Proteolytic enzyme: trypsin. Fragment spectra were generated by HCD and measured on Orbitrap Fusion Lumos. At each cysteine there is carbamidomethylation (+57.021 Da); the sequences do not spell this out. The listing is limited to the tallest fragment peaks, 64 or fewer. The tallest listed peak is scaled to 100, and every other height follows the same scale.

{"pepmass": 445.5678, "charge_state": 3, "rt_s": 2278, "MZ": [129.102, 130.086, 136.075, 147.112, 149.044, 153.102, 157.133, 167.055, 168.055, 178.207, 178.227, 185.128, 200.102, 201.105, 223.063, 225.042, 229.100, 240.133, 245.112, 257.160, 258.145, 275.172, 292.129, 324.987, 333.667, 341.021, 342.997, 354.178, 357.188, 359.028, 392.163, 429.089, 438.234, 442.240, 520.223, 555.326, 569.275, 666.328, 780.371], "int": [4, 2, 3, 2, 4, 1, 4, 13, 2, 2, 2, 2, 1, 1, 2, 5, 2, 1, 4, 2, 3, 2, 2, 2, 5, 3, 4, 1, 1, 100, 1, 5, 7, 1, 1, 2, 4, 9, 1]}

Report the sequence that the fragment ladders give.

For the precursor at m/z 445.5678 in charge state 3+, the neutral mass is 1333.682 Da.

The y ladder begins at 19.018 (water plus a proton) and is read from the C-terminus:
y1 147.112: +128.094 = K
y2 275.172: +128.060 = Q
y3 438.234: +163.062 = Y
y4 569.275: +131.041 = M
y5 666.328: +97.053 = P
y6 780.371: +114.043 = N
Final y -> MH+: 554.32 = a stretch that the mass alone does not identify

Take a proton (1.007) as the start and read the b series from the N-terminus:
b2 185.128: +184.121 = a gap that may be A + L/I (this step gives no order)
b 555.326: +370.198 = a stretch that the mass alone does not identify

Partial sequence: [gap 184.121][gap 370.198]NPMYQK.

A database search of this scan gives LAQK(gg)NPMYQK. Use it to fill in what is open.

LA accounts for the 184.121 gap (calc. 184.121).
QK(gg) accounts for the 370.198 gap (calc. 370.196).
The peptide's calculated mass is 1333.681 Da.

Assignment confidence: 99%
Identified fragments: 129.102 -> y1-H2O | 130.086 -> y1-NH3 | 136.075 -> Imm-Y | 147.112 -> y1 | 157.133 -> a2 | 185.128 -> b2 | 257.160 -> y2-H2O | 258.145 -> y2-NH3 | 275.172 -> y2 | 333.667 -> y5^2+ | 392.163 -> int(PMY) | 438.234 -> y3 | 442.240 -> int(AQK(gg)) | 520.223 -> int(PMYQ) | 555.326 -> b4 | 569.275 -> y4 | 666.328 -> y5 | 780.371 -> y6